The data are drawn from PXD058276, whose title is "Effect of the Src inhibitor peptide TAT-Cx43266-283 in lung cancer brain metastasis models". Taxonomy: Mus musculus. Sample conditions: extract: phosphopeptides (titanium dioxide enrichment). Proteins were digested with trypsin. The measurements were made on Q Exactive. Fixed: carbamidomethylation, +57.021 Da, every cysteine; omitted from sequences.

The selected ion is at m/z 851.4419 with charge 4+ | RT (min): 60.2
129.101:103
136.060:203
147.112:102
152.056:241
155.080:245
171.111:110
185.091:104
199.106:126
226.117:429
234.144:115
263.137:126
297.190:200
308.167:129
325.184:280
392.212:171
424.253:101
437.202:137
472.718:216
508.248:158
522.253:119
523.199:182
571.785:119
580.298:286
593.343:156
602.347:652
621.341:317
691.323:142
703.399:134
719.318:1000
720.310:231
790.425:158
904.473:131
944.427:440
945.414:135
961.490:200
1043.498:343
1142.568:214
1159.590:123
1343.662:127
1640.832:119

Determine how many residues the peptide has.
35 residues long.

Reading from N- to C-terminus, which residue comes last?
That is lysine (K).

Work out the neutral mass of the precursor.
Neutral mass: 3401.738 Da; formula: (m/z − 1.00728) × 4.

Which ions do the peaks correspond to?
- y1, 147.112
- y2, 234.144
- y4, 392.212
- y6, 602.347
- y7, 703.399
- y8, 790.425
- y9, 904.473
- y10, 961.490
- y12, 1159.590
- y12^2, 580.298
- y14, 1343.662
- y17, 1640.832
- b5, 523.199
- b7, 719.318
- b9^2, 437.202
- b10, 944.427
- b10^2, 472.718
- b11, 1043.498
- b11^2, 522.253
- b12, 1142.568
- b12^2, 571.785
- y1-18, 129.101
- b7-98, 621.341
- a7, 691.323
- internal GP, 155.080
- internal AV, 171.111
- internal PS, 185.091
- internal PT, 199.106
- internal AGP, 226.117
- internal GLH, 308.167
- internal AGPV, 325.184
- internal PGAVV, 424.253

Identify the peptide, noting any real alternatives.
- RAS[Phospho]AGPVPGAVVIAEGLHPSLPSPTGNSTPLGTSK (very strong)

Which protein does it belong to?
TBC1 domain family member 10B (Tbc1d10b, Q8BHL3), residues 671 to 705.

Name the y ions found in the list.
y1, y2, y4, y6, y7, y8, y9, y10, y12, y14 and y17.

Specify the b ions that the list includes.
b5, b7, b9, b10, b11 and b12.